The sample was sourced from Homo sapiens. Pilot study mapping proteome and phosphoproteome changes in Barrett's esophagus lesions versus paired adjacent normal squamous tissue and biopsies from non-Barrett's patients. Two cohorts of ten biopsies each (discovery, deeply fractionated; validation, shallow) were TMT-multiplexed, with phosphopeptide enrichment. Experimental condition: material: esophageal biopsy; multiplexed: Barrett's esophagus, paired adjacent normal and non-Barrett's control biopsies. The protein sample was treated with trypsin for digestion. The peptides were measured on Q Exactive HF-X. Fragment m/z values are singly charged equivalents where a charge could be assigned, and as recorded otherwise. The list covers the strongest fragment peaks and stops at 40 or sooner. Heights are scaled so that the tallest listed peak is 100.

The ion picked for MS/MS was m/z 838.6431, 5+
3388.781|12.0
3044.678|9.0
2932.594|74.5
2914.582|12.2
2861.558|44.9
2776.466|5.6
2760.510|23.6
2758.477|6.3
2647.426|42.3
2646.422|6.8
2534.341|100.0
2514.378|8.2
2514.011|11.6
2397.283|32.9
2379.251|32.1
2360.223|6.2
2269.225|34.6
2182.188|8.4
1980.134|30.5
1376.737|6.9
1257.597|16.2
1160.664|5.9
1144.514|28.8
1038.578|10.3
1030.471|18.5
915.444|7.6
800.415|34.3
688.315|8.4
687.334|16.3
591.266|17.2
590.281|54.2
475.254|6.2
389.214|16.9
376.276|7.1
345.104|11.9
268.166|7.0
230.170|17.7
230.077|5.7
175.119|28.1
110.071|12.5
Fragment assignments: 110.071 immonium H; 175.119 y1; 230.077 internal DN; 230.170 intact tag; 345.104 internal N[Deamidated]DN; 389.214 y3; 475.254 b2; 590.281 b3; 687.334 b4; 800.415 b5; 915.444 b6; 1030.471 b7; 1144.514 b8; 1160.664 y7; 1257.597 b9; 1376.737 y9; 1980.134 y12; 2182.188 y14; 2269.225 y15; 2397.283 y16; 2534.341 y17; 2647.426 y18; 2760.510 y19; 2861.558 y20; 2914.582 y21-18; 2932.594 y21
First choice: [TMT6plex]-NMDPLN[Deamidated]DNIATLLHQSSDK[TMT6plex]FVSELWK[TMT6plex]DVDR [99%]
PTMs: a TMT 6/10/11-plex tag on the N-terminus, deamidation on N6, a TMT 6/10/11-plex tag on K19 and a TMT 6/10/11-plex tag on K26; Molecular formula: C176[13C]12H297N44[15N]3O58S; Calculated monoisotopic mass: 4188.1770 Da; Precursor error: +0.5 ppm; Share of listed intensity explained: 82%; Bond coverage: 20 of 29; Protein match: Myosin-9 (MYH9, P35579); Protein positions: 588-617; Species: Homo sapiens; Neutral mass: 4188.179 Da